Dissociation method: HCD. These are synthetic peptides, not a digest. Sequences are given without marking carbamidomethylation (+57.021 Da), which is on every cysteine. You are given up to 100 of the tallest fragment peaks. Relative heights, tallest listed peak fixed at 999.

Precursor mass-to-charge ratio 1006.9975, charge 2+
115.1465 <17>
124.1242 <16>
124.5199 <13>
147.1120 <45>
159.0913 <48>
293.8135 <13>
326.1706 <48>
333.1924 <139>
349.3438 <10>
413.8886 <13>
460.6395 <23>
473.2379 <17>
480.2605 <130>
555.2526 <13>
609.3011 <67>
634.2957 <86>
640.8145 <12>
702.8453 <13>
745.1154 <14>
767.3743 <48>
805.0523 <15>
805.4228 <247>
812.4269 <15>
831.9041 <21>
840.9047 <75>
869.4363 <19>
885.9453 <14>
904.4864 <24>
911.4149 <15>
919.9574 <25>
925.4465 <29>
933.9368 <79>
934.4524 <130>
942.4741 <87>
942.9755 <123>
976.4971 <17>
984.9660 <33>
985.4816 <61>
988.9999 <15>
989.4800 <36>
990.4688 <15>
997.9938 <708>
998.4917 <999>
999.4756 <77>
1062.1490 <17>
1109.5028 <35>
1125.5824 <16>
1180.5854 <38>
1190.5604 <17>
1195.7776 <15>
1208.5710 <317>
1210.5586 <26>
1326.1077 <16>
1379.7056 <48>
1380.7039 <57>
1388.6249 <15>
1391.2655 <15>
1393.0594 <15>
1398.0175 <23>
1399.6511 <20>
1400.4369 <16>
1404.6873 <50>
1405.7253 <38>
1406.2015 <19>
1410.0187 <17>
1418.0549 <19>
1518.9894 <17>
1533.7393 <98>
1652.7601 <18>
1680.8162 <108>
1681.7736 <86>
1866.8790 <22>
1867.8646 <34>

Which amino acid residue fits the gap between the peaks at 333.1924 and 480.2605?
The residue mass of phenylalanine (F) is 147.0684, which matches the gap of 147.0681.

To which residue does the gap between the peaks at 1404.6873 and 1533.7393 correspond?
The two peaks differ by 129.0520; this matches glutamate (E), residue mass 129.0426.

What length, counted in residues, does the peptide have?
17 residues long.

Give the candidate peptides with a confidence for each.
EFNSRPGTGYVPVEFWK
Confidence: 99%

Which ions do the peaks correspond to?
- 147.1120: y1
- 159.0913: imm(W)
- 326.1706: int. PVE
- 333.1924: y2
- 473.2379: int. PVEF
- 480.2605: y3
- 555.2526: b10++
- 609.3011: y4
- 634.2957: b5
- 702.8453: b13++
- 767.3743: b14++
- 805.4228: y6
- 831.9041: b15-H2O++
- 840.9047: b15++
- 904.4864: y7
- 933.9368: b16++
- 942.4741: y16++
- 942.9755: y16++ isotope
- 997.9938: prec-H2O++
- 998.4917: prec-NH3++
- 1109.5028: b10
- 1190.5604: b11-H2O
- 1208.5710: b11
- 1379.7056: y12
- 1380.7039: y12 isotope
- 1404.6873: b13
- 1533.7393: b14
- 1680.8162: b15
- 1866.8790: b16

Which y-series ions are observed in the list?
y1, y2, y3, y4, y6, y7, y12 and y16.

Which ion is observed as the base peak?
The ion prec-NH3++ accounts for m/z 998.4917: the whole peptide after loss of ammonia.

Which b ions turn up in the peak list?
b5, b10, b11, b13, b14, b15 and b16.